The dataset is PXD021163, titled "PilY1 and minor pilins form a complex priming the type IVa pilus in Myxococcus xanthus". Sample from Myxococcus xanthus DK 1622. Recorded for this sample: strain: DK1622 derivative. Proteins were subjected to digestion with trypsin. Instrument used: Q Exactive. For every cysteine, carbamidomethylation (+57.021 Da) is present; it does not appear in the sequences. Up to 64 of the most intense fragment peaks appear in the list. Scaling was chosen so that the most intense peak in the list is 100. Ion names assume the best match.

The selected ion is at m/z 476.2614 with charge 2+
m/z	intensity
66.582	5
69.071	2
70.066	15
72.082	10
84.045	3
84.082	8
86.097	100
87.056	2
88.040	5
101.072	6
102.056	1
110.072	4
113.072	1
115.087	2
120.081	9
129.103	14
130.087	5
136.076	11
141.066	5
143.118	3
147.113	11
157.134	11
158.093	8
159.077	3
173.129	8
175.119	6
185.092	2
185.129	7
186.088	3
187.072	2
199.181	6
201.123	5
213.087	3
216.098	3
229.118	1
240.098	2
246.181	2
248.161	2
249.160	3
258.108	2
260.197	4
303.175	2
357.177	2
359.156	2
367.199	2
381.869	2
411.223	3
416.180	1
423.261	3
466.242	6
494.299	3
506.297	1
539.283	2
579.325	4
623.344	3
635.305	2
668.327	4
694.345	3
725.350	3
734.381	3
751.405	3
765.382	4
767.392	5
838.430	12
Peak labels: 147.113 (y1), 248.161 (y2), 411.223 (y3), 539.283 (y4), 668.327 (y5), 767.392 (y6), 838.430 (y7), 185.129 (b2), 129.103 (y1-H2O), 130.087 (y1-NH3), 157.134 (a2), 201.123 (int VE-CO), 229.118 (int VE), 240.098 (int EQ-H2O), 258.108 (int EQ), 357.177 (int VEQ), 72.082 (immonium V), 84.045 (immonium E-H2O), 84.082 (immonium K-NH3), 86.097 (immonium L/I), 101.072 (immonium Q), 102.056 (immonium E), 136.076 (immonium Y)
Sequence: LAVEQYTK, probability 99%
Modified residues: none | Precursor mass error: +1.0 ppm | Matched intensity: 60% | Cleavages seen: 7 of 7 | Taxon: Myxococcus xanthus | Order taken from the database: none